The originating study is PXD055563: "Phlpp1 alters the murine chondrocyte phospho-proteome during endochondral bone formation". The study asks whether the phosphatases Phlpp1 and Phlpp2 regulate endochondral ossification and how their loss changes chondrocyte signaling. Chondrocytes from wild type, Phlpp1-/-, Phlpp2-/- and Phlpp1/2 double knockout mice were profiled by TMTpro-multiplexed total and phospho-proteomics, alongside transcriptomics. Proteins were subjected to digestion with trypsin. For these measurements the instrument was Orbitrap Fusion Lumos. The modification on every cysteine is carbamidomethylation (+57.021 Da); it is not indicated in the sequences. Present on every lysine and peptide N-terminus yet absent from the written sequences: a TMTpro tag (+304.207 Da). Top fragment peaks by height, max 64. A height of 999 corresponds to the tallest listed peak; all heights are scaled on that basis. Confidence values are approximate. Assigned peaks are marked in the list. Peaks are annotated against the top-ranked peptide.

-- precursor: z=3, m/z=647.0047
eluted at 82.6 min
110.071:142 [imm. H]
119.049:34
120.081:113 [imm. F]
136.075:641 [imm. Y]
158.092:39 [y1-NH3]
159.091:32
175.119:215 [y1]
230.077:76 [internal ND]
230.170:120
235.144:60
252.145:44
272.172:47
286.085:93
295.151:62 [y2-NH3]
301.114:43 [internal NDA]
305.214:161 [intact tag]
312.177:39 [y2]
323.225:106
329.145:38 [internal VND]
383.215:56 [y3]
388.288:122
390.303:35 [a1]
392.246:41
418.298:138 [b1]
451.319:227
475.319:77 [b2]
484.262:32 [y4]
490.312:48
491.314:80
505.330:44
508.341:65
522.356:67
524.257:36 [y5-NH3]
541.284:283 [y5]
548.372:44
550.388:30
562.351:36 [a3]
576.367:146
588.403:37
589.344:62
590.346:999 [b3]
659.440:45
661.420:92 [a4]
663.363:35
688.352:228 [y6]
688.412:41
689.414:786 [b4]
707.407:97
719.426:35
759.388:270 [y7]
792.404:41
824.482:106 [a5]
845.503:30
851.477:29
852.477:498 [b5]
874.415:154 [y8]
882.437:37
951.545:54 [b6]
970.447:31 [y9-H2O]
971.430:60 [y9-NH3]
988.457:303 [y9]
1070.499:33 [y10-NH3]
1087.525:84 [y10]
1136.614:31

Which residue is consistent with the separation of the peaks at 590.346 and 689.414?
The spacing of 99.068 matches valine (V), whose residue mass is 99.068.

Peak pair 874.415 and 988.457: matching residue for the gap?
The residue mass of asparagine (N) is 114.043, which matches the gap of 114.042.

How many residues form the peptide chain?
The peptide is 15 residues long.

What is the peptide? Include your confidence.
LGDVYVNDAFGTAHR (99%)

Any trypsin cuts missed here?
None present.

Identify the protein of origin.
Phosphoglycerate kinase 1 (Pgk1, P09411), residues 157 to 171 (shared; other genes: 1).